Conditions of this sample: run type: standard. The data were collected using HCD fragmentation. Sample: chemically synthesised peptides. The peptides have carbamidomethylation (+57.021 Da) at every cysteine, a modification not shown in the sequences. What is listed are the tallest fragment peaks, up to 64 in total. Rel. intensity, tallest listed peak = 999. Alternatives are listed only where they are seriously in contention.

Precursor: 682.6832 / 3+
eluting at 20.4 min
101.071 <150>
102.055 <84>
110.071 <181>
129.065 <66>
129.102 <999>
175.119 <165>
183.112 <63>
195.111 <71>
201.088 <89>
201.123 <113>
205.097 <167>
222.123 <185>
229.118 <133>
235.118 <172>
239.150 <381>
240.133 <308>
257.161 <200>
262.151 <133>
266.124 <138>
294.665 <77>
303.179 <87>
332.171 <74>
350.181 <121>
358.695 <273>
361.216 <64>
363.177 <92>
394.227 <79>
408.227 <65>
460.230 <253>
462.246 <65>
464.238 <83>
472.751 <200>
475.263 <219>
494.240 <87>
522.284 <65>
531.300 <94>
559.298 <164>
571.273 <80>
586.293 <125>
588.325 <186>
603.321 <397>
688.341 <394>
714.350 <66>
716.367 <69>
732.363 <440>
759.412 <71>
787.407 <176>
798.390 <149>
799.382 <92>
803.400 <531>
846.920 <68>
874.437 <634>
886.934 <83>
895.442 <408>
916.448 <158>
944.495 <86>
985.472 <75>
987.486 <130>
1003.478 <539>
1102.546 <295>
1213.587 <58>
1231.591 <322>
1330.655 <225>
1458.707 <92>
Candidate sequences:
1) KQPPHQVEVEAAEQNVSR (99%)
Modified residues: none
Elemental formula: C86H140N28O30
Calculated monoisotopic mass: 2045.0290 Da
Error: -0.6 ppm
Matched intensity: 78%
Cleavages seen: 16 of 17
Measured neutral mass: 2045.028 Da
Residues whose order the peaks leave open: K1-Q2
Assigned peaks:
175.119,y1
262.151,y2
361.216,y3
475.263,y4
603.321,y5
732.363,y6
803.400,y7
874.437,y8
1003.478,y9
1102.546,y10
1231.591,y11
1330.655,y12
1458.707,y13
798.390,y14^2
846.920,y15^2
895.442,y16^2
257.161,b2
588.325,b5
294.665,b5^2
358.695,b6^2
408.227,b7^2
944.495,b8
472.751,b8^2
522.284,b9^2
586.293,y5-NH3
714.350,y6-H2O
985.472,y9-H2O
1213.587,y11-H2O
886.934,y16-NH3^2
239.150,b2-H2O
240.133,b2-NH3
350.181,b6-NH3^2
464.238,b8-NH3^2
195.111,PP internal
201.088,EA internal
201.123,VE-CO internal
229.118,VE internal
235.118,PH internal
266.124,HQ internal
332.171,PPH internal
363.177,PHQ internal
460.230,QPPH internal
462.246,PHQV internal
559.298,PPHQV internal
688.341,PPHQVE internal
101.071,Imm-Q
102.055,Imm-E
110.071,Imm-H